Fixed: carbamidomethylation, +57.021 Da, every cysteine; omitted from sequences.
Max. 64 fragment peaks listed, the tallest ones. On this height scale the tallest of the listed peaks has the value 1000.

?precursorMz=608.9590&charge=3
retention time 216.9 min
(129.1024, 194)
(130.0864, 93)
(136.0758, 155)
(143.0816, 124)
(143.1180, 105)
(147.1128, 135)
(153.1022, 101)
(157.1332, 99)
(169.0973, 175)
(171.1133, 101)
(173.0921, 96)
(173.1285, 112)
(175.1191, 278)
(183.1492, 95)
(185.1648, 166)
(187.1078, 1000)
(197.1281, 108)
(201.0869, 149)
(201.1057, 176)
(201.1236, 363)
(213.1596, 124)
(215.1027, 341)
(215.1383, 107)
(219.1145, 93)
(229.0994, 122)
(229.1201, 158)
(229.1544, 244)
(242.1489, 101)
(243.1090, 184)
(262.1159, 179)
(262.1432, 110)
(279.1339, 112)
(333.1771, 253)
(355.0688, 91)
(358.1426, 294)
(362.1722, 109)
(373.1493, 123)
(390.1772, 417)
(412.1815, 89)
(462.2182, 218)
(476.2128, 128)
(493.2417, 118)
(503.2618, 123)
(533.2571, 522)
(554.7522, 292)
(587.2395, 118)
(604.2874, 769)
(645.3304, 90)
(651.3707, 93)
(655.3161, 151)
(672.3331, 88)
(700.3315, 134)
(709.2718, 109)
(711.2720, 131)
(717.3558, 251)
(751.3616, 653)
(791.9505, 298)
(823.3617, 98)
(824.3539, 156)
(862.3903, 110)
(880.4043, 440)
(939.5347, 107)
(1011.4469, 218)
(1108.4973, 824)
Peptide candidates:
- DVFNQLPMEFAAEADK (prob. 0.90)
Modified residues: none | Backbone bonds with an ion: 12 of 15 | Stretches of unproven order: D1-V2, Q5-L6, A14-D15
Matched peaks: 129.1024 y1-H2O, 130.0864 y1-NH3, 143.0816 int. AA, 147.1128 y1, 173.0921 int. AE-CO, 187.1078 a2, 201.0869 int. AE, 201.1057 int. PM-CO, 215.1027 b2, 219.1145 int. FA, 229.0994 int. PM, 242.1489 int. QL, 243.1090 int. NQ, 333.1771 y3, 358.1426 int. PME, 362.1722 b3, 390.1772 int. FNQ, 462.2182 y4, 476.2128 b4, 503.2618 int. FNQL, 533.2571 y5, 554.7522 y10++, 604.2874 y6, 700.3315 b6-NH3, 717.3558 b6, 751.3616 y7, 862.3903 y8-H2O, 880.4043 y8, 1011.4469 y9, 1108.4973 y10

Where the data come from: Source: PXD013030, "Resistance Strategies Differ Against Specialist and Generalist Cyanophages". Proteins were digested with trypsin. MS2 spectra: HCD, acquired on Q Exactive.